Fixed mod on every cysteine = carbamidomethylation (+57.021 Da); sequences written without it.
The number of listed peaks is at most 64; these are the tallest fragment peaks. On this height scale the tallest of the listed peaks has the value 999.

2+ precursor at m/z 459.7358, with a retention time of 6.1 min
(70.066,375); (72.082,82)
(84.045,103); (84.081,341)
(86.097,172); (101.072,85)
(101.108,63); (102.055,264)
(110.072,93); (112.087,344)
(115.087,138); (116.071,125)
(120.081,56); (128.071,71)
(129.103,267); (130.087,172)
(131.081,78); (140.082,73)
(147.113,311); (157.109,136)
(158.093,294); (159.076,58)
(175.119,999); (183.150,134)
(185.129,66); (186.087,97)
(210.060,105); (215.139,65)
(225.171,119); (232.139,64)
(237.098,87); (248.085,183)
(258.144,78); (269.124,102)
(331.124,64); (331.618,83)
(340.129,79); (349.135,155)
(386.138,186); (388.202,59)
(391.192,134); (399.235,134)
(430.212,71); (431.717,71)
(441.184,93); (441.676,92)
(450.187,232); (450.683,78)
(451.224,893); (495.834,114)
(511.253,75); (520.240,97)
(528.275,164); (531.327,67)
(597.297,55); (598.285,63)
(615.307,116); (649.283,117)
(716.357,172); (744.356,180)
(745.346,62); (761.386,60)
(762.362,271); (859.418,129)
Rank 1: RLEESER
Confidence in the match: 99%
Modified residues: none
Elemental formula: C36H63N13O15
Explained intensity: 49%
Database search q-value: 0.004
From protein: Allophagy receptor allo-1 (allo-1, Q9U389)
Protein's organism: Caenorhabditis elegans
Precursor neutral mass: 917.457 Da
Stretches of unproven order: none
Labelled peaks:
y(1)	175.119
y(3)	391.192
y(4)	520.240
y(5)	649.283
y(6)	762.362
b(3)	399.235
b(4)	528.275
b(5)	615.307
b(6)	744.356
y(1)-H2O	157.109
y(1)-NH3	158.093
y(6)-NH3	745.346
b(4)-NH3	511.253
b(5)-H2O	597.297
b(5)-NH3	598.285
a(6)	716.357
prec-NH3²⁺	451.224
imm E-H2O	84.045
imm L/I	86.097
imm E	102.055
imm R-NH3	112.087

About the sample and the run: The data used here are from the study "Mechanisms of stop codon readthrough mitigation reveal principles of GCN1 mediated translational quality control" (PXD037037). Species listed for the study: Caenorhabditis elegans and Homo sapiens. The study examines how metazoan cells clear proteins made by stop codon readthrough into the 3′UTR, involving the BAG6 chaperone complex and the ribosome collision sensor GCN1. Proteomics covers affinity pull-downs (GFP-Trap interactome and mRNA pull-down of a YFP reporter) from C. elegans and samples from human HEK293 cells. Enzyme: trypsin. Fragmentation: HCD; instrument: Q Exactive HF.